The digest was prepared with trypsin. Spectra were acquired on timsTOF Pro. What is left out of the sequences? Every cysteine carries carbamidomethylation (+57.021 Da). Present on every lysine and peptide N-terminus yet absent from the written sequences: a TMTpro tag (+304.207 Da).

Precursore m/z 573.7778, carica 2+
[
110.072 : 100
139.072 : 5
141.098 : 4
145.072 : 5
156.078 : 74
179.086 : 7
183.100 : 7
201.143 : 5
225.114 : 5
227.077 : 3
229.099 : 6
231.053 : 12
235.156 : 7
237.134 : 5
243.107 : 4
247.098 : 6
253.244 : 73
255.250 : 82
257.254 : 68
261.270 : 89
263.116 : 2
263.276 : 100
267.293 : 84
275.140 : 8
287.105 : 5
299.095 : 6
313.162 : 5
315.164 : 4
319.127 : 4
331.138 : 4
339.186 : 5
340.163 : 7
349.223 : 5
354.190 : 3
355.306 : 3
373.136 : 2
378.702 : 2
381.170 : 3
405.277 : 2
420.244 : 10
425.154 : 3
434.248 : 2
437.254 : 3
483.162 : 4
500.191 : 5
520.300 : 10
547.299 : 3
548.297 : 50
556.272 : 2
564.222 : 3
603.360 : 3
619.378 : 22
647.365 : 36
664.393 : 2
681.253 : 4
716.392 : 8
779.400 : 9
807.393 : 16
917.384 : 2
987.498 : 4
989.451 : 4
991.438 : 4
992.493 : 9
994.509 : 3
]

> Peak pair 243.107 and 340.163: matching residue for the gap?
Observed 97.056, residue mass 97.053, matched to proline (P).

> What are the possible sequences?
DQVCPSH (99%)

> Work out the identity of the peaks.
110.07 H immonium | 156.08 y1 | 548.30 b2 | 647.37 b3 | 619.38 a3 | 807.39 b4 | 420.24 b1 | 520.30 a2 | 779.40 a4 | 340.16 y3 | 500.19 y4 | 243.11 y2

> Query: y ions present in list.
y1, y2, y3 and y4.

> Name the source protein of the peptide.
COBW domain-containing protein 1 isoform X3 (LOC100765393, A0A8C2MPR7), residues 387 to 393 (other genes whose proteins hold it: 1).